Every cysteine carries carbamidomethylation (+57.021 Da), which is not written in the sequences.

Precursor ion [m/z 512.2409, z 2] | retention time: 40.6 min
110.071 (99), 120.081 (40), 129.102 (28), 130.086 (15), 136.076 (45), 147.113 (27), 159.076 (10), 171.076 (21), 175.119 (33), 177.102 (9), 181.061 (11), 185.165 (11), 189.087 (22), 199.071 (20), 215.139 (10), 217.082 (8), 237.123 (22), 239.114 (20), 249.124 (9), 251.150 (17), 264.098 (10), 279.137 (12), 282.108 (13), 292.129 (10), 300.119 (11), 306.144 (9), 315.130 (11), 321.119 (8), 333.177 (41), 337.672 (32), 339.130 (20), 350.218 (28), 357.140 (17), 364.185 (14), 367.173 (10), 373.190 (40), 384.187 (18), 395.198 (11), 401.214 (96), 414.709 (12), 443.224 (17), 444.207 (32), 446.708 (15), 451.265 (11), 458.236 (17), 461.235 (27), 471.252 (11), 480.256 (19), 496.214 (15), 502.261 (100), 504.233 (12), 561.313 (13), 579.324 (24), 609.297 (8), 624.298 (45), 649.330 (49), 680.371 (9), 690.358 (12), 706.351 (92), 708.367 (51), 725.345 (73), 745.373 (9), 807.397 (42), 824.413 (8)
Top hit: ESTGFTPER (confidence 99%)
Formula: C43H66N12O17
Monoisotopic mass: 1022.4669 Da
Error: +0.3 ppm
Share of listed intensity explained: 35%
Bond coverage: 6 of 8
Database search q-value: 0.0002
From protein: Cupin domain-containing protein (GQ588_09190, A0A857DK86)
Protein positions: 17-25
Species: Dehalobacter restrictus
Peak assignments:
- y_1, 175.12
- y_3, 401.21
- y_4, 502.26
- y_5, 649.33
- y_6, 706.35
- y_7, 807.40
- b_2, 217.08
- y_3-NH3, 384.19
- y_7-H2O 2+, 395.20
- b_2-H2O, 199.07
- b_3-H2O, 300.12
- b_4-H2O, 357.14
- a_2, 189.09
- int TGF, 306.14
- F immonium, 120.08
Another precursor seems to contribute: VLHTQEVTYQGEK, charge 3, m/z 511.26; its peaks: y_1 147.11, y_3 333.18, b_3 350.22, b_4 451.27, y_4 461.24, b_5 579.32, y_5 624.30, b_6 708.37, y_6 725.35, y_7 824.41

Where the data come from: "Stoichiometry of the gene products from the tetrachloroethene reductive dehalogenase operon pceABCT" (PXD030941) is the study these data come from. The specimen is from Dehalobacter restrictus. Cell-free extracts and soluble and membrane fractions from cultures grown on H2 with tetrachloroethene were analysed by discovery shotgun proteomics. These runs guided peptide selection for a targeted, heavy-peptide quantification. For digestion, trypsin was used. Acquisition details: instrument Orbitrap Exploris 480, fragmentation HCD.